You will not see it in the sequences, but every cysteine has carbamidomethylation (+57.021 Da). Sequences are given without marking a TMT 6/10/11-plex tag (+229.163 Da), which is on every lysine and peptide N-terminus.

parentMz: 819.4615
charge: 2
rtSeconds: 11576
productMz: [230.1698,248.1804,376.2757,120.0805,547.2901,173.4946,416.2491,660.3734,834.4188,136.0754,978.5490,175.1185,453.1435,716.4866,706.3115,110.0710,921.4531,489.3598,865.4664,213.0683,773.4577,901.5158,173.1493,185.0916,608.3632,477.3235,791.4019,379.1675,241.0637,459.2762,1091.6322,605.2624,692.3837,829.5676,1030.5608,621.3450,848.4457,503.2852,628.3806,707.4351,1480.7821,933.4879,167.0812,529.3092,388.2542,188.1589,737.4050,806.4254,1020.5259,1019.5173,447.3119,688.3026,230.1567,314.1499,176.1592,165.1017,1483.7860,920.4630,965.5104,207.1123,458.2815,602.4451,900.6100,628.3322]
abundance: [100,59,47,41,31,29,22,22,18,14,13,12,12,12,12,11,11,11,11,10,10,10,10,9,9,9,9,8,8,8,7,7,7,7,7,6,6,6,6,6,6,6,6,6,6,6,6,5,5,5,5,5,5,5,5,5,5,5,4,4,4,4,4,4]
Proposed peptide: WMIIQEMTK
Estimated probability: 0.99
Close rivals: none
Calculated monoisotopic mass: 1636.9087 Da
Matched intensity: 41%
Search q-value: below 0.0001
Precursor neutral mass: 1636.908 Da
Residues whose order the peaks leave open: none
Matched peaks:
230.1698,cleaved tag
376.2757,y1
547.2901,b2
416.2491,b1
660.3734,b3
978.5490,y6
865.4664,y5
773.4577,b4
901.5158,b5
608.3632,y3
477.3235,y2
1091.6322,y7
1030.5608,b6
848.4457,y5-NH3
388.2542,a1
737.4050,y4

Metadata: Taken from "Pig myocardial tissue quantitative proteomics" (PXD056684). Species: Sus scrofa domesticus. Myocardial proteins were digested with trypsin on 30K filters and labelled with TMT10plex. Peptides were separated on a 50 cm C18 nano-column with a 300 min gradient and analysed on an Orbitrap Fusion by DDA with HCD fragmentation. Proteins were digested with trypsin. For these measurements the instrument was Orbitrap Fusion and fragmentation was done by HCD.